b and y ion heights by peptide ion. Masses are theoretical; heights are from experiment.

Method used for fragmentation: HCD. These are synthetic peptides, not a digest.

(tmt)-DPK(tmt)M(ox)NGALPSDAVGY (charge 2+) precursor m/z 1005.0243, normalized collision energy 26
* 182.081 = 1.0 = y1
* 239.103 = 2.0 = y2
* 338.171 = 1.0 = y3
* 345.197 = 67.0 = b1
* 594.826 = 12.0 = b7^2+
* 651.368 = 57.0 = b8^2+
* 699.894 = 3.0 = b9^2+
* 708.320 = 44.0 = y7
* 743.410 = 10.0 = b10^2+
* 799.508 = 2.0 = b3
* 800.924 = 100.0 = b11^2+
* 821.404 = 6.0 = y8
* 832.929 = 4.0 = y14^2+
* 836.442 = 63.0 = b12^2+
* 885.977 = 98.0 = b13^2+
* 914.487 = 31.0 = b14^2+
* 946.543 = 2.0 = b4
* 949.463 = 1.0 = y10
* 1060.586 = 2.0 = b5
* 1188.645 = 5.0 = b7
* 1301.729 = 18.0 = b8
* 1600.840 = 1.0 = b11
* 1664.852 = 3.0 = y14

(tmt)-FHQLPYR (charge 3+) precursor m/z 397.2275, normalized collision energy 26
* 175.119 = 19.0 = y1
* 218.121 = 15.0 = y3^2+
* 257.652 = 12.0 = b2^2+
* 274.663 = 1.0 = y4^2+
* 321.682 = 77.0 = b3^2+
* 338.182 = 4.0 = y2
* 377.239 = 17.0 = b1
* 378.224 = 10.0 = b4^2+
* 407.222 = 2.0 = y6^2+
* 435.235 = 100.0 = y3
* 514.298 = 54.0 = b2
* 548.319 = 26.0 = y4
* 642.356 = 13.0 = b3
* 676.378 = 11.0 = y5
* 755.440 = 2.0 = b4

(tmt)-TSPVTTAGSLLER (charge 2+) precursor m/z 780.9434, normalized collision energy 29
* 175.119 = 69.0 = y1
* 304.162 = 4.0 = y2
* 331.218 = 65.0 = b1
* 417.246 = 7.0 = y3
* 418.250 = 100.0 = b2
* 530.330 = 3.0 = y4
* 614.371 = 22.0 = b4
* 615.838 = 4.0 = y12^2+
* 617.362 = 3.0 = y5
* 674.383 = 11.0 = y6
* 715.419 = 14.0 = b5
* 745.420 = 11.0 = y7
* 816.466 = 8.0 = b6
* 846.468 = 14.0 = y8
* 887.504 = 11.0 = b7
* 944.525 = 5.0 = b8
* 947.516 = 19.0 = y9
* 1031.557 = 12.0 = b9
* 1046.584 = 4.0 = y10
* 1143.637 = 57.0 = y11
* 1144.641 = 33.0 = b10
* 1230.669 = 30.0 = y12
* 1257.725 = 10.0 = b11
* 1386.768 = 18.0 = b12

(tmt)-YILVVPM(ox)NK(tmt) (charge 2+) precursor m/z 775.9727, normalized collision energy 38
* 367.707 = 3.1 = y4^2+
* 376.276 = 25.0 = y1
* 393.234 = 79.7 = b1
* 490.319 = 18.8 = y2
* 506.318 = 68.8 = b2
* 619.402 = 100.0 = b3
* 637.354 = 1.6 = y3
* 718.470 = 100.0 = b4
* 734.407 = 35.9 = y4
* 817.539 = 64.1 = b5
* 833.475 = 6.2 = y5
* 932.544 = 3.1 = y6
* 1045.628 = 3.1 = y7
* 1158.712 = 1.6 = y8

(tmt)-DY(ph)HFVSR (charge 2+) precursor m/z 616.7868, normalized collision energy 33
* 175.119 = 100.0 = y1
* 262.151 = 55.0 = y2
* 345.197 = 36.0 = b1
* 361.219 = 26.0 = y3
* 436.681 = 51.0 = b4^2+
* 444.692 = 7.0 = y6^2+
* 486.215 = 36.0 = b5^2+
* 508.288 = 11.0 = y4
* 529.731 = 11.0 = b6^2+
* 588.227 = 10.0 = b2
* 645.347 = 14.0 = y5
* 725.286 = 30.0 = b3
* 872.354 = 33.0 = b4
* 888.376 = 25.0 = y6
* 971.423 = 34.0 = b5
* 1058.455 = 19.0 = b6

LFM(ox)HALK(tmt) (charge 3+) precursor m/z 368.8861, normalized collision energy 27
* 245.184 = 1.0 = y2^2+
* 261.160 = 3.0 = b2
* 273.131 = 4.0 = b4^2+
* 308.649 = 2.0 = b5^2+
* 349.232 = 100.0 = y4^2+
* 376.276 = 57.0 = y1
* 408.195 = 1.0 = b3
* 422.749 = 43.0 = y5^2+
* 489.360 = 60.0 = y2
* 496.283 = 74.0 = y6^2+
* 545.254 = 4.0 = b4
* 560.397 = 51.0 = y3
* 616.291 = 6.0 = b5
* 697.456 = 21.0 = y4

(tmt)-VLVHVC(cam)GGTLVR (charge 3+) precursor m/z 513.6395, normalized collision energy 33
* 175.119 = 19.0 = y1
* 273.174 = 1.0 = y5^2+
* 274.187 = 1.0 = y2
* 329.239 = 5.0 = b1
* 339.729 = 100.0 = b4^2+
* 381.700 = 7.0 = y7^2+
* 387.271 = 2.0 = y3
* 389.263 = 15.0 = b5^2+
* 431.234 = 6.0 = y8^2+
* 442.323 = 22.0 = b2
* 469.278 = 11.0 = b6^2+
* 488.319 = 2.0 = y4
* 497.789 = 2.0 = b7^2+
* 499.764 = 11.0 = y9^2+
* 526.300 = 3.0 = b8^2+
* 541.391 = 92.0 = b3
* 545.341 = 6.0 = y5
* 576.823 = 19.0 = b9^2+
* 602.362 = 36.0 = y6
* 605.840 = 1.0 = y11^2+
* 678.450 = 21.0 = b4
* 682.900 = 1.0 = b11^2+
* 762.393 = 72.0 = y7
* 861.461 = 22.0 = y8
* 998.520 = 2.0 = y9